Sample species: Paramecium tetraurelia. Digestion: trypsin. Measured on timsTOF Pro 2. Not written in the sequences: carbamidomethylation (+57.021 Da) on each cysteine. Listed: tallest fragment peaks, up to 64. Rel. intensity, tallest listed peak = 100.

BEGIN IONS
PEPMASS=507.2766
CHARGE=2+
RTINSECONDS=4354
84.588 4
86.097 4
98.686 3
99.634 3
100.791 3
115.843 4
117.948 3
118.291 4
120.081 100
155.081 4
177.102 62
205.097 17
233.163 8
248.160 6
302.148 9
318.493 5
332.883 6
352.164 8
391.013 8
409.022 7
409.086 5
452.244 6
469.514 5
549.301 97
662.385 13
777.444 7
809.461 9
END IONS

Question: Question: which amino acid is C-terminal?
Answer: Residue: lysine (K).

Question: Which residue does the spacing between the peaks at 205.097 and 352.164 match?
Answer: Observed difference: 147.067. Matching residue: phenylalanine (F). Residue mass: 147.068.

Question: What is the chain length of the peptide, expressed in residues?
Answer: Length: 9 residues.

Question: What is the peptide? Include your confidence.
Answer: GFFLPGFTK - very high

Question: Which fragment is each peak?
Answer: Imm-F at 120.081; y5 at 549.301; a2 at 177.102; b2 at 205.097; y6 at 662.385; internal PGF at 302.148; y7 at 809.461; b3 at 352.164; y4 at 452.244; y2 at 248.160; Imm-L/I at 86.097; internal PG at 155.081

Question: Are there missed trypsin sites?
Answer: It has none.

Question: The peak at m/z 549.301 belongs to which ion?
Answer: At m/z 549.301 the ion is y5, which denotes the last 5 residues (PGFTK), charge 1+.

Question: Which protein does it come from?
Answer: 4-hydroxyphenylpyruvate dioxygenase (GSPATT00003696001, A0E6B4), residues 153 to 161 (shared; other genes: 1).

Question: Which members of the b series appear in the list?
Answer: b2 and b3.